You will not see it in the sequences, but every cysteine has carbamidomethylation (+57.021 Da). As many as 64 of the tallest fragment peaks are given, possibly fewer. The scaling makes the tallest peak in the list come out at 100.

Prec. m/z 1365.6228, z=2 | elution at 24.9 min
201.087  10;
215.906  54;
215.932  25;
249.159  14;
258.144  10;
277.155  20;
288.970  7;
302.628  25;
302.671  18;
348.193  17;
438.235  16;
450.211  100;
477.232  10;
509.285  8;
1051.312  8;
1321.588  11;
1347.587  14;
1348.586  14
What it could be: {"YLAEVQEGEQNDKSTEAAEEAYQK": "60%"}
Identified fragments: 249.159 [a2] | 258.144 [y2-NH3] | 277.155 [b2] | 348.193 [b3] | 438.235 [y3] | 477.232 [b4]

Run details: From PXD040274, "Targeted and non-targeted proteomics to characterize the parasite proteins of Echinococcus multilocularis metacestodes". Material from Echinococcus multilocularis was analysed. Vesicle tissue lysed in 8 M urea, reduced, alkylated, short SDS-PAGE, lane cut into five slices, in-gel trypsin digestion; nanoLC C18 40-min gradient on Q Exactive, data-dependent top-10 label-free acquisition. Proteins were subjected to digestion with trypsin. Peptides were fragmented with HCD.